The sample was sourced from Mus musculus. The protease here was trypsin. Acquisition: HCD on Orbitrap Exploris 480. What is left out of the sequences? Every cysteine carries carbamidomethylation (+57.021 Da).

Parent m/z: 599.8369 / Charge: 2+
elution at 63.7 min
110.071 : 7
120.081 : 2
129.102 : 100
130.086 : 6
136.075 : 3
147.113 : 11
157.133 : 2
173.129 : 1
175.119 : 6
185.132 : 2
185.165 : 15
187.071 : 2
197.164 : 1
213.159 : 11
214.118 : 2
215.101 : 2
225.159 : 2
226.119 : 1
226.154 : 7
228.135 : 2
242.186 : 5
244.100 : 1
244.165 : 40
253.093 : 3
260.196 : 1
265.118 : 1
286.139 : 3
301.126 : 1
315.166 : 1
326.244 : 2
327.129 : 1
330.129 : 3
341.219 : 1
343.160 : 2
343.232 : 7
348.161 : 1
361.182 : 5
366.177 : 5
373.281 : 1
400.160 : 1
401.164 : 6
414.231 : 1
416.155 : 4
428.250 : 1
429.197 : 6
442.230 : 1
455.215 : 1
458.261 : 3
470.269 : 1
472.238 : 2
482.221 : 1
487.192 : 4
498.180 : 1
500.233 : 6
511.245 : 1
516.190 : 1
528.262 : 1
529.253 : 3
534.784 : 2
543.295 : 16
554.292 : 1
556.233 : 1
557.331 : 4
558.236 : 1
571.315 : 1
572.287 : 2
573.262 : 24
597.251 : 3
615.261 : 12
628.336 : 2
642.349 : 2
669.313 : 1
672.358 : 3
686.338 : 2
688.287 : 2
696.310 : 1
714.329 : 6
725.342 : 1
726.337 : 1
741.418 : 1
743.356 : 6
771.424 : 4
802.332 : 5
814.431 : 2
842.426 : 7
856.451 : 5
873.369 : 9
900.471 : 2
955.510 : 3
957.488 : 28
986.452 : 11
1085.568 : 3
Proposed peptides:
* IKGEVDVDVPK, 99%
Modifications: none; Monoisotopic mass: 1197.6605 Da; Mass error: -1.0 ppm; Share of listed intensity explained: 55%; Bonds covered: 10 of 10; Protein match: AHNAK nucleoprotein (Ahnak, E9Q616); Position in protein: 2384-2394; Protein's organism: Mus musculus; Neutral mass: 1197.659 Da; Residues whose order the peaks leave open: none
Marked peaks: 147.113 y1, 244.165 y2, 343.232 y3, 458.261 y4, 557.331 y5, 672.358 y6, 771.424 y7, 900.471 y8, 957.488 y9, 1085.568 y10, 543.295 y10 2+, 242.186 b2, 428.250 b4, 642.349 b6, 741.418 b7, 856.451 b8, 955.510 b9, 129.102 y1-H2O, 130.086 y1-NH3, 226.154 y2-H2O, 442.230 y8-NH3 2+, 534.784 y10-NH3 2+, 225.159 b2-NH3, 286.139 internal GEV, 315.166 internal KGE, 330.129 internal DVD, 401.164 internal GEVD, 429.197 internal VDVD
Probable co-eluting peptide: IVLANDPDADR (2+, m/z 599.81): 175.119 y1, 213.159 b2, 326.244 b3, 361.182 y3, 573.262 y5, 688.287 y6, 802.332 y7, 873.369 y8, 986.452 y9